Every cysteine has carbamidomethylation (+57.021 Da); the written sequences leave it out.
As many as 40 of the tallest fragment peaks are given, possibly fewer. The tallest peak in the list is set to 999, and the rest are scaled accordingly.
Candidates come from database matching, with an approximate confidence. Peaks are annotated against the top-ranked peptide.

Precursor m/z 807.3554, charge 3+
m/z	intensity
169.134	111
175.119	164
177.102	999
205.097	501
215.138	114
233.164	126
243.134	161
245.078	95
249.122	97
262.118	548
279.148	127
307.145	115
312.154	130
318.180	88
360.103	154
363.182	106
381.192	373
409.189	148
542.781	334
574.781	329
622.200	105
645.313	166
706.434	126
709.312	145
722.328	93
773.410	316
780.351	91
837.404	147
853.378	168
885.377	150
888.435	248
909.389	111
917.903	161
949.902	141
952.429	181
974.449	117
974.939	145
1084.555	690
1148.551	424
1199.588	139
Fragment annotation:
  175.119 y(1) +R
  709.312 y(5)
  837.404 y(6) +K
  952.429 y(7) +D
  1148.551 y(9) +PV
  574.781 y(9)²⁺
  885.377 y(14)²⁺
  949.902 y(15)²⁺ +E
  205.097 b(2) +GF
  262.118 b(3) +G
  409.189 b(4) +F
  645.313 y(5)-CH4SO
  773.410 y(6)-CH4SO
  888.435 y(7)-CH4SO
  1084.555 y(9)-CH4SO
  542.781 y(9)-CH4SO²⁺
  1199.588 y(10)-CH4SO
  853.378 y(14)-CH4SO²⁺
  917.903 y(15)-CH4SO²⁺
  177.102 a(2)
  381.192 a(4)
  215.138 int IE-CO
  243.134 int IE
  245.078 int DE
  312.154 int DPV
  318.180 int GFI
  360.103 int DDE
Shortlist:
* GFGFIEFDDEDPVDKCNLM[Oxidation]R (0.99)
Modified residues: oxidation on M19
Calculated monoisotopic mass: 2419.0460 Da
Mass error: -0.7 ppm
Backbone bonds with an ion: 10 of 19
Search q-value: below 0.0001
From protein: RRM domain-containing protein (DPMN_128758, A0A9D4H026)
Location: 164-183
Organism: Dreissena polymorpha
Measured neutral mass: 2419.044 Da
Residues the ladder does not order: G1-F2, F7-D11, P12-V13, C16-M19

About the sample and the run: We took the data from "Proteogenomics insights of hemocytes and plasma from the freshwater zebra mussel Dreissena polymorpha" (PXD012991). The analysed material came from Dreissena polymorpha. Proteins run briefly into SDS-PAGE, excised as a single band, trypsin digested; peptides analysed by LC-MS/MS on a Q Exactive HF. The digestion used trypsin.